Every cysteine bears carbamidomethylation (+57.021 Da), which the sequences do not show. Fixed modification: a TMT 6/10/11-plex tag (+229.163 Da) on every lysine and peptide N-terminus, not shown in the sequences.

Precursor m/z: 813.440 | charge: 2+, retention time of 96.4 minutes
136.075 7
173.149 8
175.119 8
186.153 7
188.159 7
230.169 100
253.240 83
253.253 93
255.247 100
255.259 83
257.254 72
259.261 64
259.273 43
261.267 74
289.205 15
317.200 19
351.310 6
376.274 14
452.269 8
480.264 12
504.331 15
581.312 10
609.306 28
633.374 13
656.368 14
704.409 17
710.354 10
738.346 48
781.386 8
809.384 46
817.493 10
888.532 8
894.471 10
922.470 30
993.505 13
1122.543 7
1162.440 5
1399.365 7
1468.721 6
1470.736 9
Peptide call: SYEEAIAEQK (confidence 99%)
PTMs: only the fixed ones
Formula: C66[13C]8H118N14[15N]2O24
Bond coverage: 9 of 9
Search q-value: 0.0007
Protein match: Ribosome-binding protein 1 (MGAL_10B082617, A0A8B6D5B5)
Taxon: Mytilus galloprovincialis
Neutral mass: 1624.865 Da
Stretches of unproven order: none
Peak identities: 376.274 is y1; 504.331 is y2; 633.374 is y3; 704.409 is y4; 817.493 is y5; 888.532 is y6; 317.200 is b1; 480.264 is b2; 609.306 is b3; 738.346 is b4; 809.384 is b5; 922.470 is b6; 993.505 is b7; 1122.543 is b8; 289.205 is a1; 452.269 is a2; 581.312 is a3; 710.354 is a4; 781.386 is a5; 894.471 is a6; 136.075 is immonium Y; 230.169 is tag ion

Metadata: Sample organism: Mytilus galloprovincialis. Experimental condition: material: oocytes; multiplexed conditions: seawater control, DMSO 1.5 M, ethylene glycol 1.5 M, each cryoprotectant with flash freezing or monitored slow freezing; fraction: 1. The digestion used trypsin. Acquisition was done on LTQ Orbitrap Elite.